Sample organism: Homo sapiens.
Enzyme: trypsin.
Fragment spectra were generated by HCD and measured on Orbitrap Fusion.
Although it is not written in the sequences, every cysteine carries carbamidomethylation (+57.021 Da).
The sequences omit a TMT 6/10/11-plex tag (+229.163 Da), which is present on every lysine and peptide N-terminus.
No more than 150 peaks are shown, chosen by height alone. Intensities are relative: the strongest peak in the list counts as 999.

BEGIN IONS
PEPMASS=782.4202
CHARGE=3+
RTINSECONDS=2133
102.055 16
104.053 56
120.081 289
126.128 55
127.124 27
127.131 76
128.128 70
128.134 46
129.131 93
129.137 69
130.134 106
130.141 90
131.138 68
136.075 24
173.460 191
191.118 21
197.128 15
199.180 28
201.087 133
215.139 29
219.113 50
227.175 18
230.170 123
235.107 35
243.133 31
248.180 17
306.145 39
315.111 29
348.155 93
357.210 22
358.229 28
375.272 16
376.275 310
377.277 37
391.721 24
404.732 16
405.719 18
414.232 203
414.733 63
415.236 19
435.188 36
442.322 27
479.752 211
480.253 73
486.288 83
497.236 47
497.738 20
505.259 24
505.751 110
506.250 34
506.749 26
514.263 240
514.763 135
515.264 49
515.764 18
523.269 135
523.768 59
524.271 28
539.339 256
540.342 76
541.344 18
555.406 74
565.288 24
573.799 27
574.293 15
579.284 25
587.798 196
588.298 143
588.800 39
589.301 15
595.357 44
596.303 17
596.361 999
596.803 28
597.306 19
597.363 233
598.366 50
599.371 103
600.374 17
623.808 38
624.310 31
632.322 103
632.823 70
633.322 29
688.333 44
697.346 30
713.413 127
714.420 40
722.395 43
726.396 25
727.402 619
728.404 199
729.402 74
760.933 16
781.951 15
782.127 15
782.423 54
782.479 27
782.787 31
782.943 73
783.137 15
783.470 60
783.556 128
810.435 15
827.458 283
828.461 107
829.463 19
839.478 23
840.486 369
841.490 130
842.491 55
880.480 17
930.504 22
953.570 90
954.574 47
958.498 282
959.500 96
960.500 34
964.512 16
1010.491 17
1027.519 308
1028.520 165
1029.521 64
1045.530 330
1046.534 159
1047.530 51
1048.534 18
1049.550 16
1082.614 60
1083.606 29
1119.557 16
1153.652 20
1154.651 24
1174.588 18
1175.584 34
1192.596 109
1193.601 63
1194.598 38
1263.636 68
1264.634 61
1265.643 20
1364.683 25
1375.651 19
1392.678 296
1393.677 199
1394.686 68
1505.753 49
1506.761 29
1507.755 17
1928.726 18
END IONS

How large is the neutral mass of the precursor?
From (m/z − 1.00728) × 3 we get 2344.239 Da.

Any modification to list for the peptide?
Negative.

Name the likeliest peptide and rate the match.
QQLNNMSFAEIIMGYK, confident, 99%

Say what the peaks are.
ion	m/z
imm E	102.055
imm M	104.053
imm F	120.081
reporter ion	126.128
reporter ion	127.124
reporter ion	127.131
reporter ion	128.128
reporter ion	128.134
reporter ion	129.131
reporter ion	129.137
reporter ion	130.134
reporter ion	130.141
reporter ion	131.138
imm Y	136.075
internal FA-CO	191.118
internal II-CO	199.180
internal AE	201.087
internal EI-CO	215.139
internal FA	219.113
internal II	227.175
cleaved tag	230.170
internal SF	235.107
internal EI	243.133
internal SFA	306.145
internal FAE	348.155
b1	358.229
y1	376.275
y1 iso1	377.277
internal IIMG	415.236
internal SFAE	435.188
b2	486.288
y2	539.339
y2 iso1	540.342
y2 iso2	541.344
y3	596.361
y3 iso1	597.363
y3 iso2	598.366
b3	599.371
b3 iso1	600.374
b4	713.413
b4 iso1	714.420
y4	727.402
y4 iso1	728.404
y4 iso2	729.402
p 3+	782.423
b5-NH3	810.435
b5	827.458
b5 iso1	828.461
b5 iso2	829.463
y5	840.486
y5 iso1	841.490
y5 iso2	842.491
a6	930.504
y6	953.570
y6 iso1	954.574
b6	958.498
b6 iso1	959.500
b6 iso2	960.500
b7-H2O	1027.519
b7-H2O iso1	1028.520
b7-H2O iso2	1029.521
b7	1045.530
b7 iso1	1046.534
b7 iso2	1047.530
b7 iso3	1048.534
y7	1082.614
y8	1153.652
y8 iso1	1154.651
b8-H2O	1174.588
b8	1192.596
b8 iso1	1193.601
b8 iso2	1194.598
b9	1263.636
b9 iso1	1264.634
b9 iso2	1265.643
a10	1364.683
b10-NH3	1375.651
b10	1392.678
b10 iso1	1393.677
b10 iso2	1394.686
b11	1505.753
b11 iso1	1506.761
b11 iso2	1507.755

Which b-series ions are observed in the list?
b1, b2, b3, b4, b5, b6, b7, b8, b9, b10 and b11.

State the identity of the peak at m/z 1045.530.
That peak, m/z 1045.530, is b7: the first 7 residues (QQLNNMS), charge 1+.

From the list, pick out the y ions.
y1, y2, y3, y4, y5, y6, y7 and y8.

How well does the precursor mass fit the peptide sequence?
Error +2.7 ppm vs. calculated m/z 782.4181.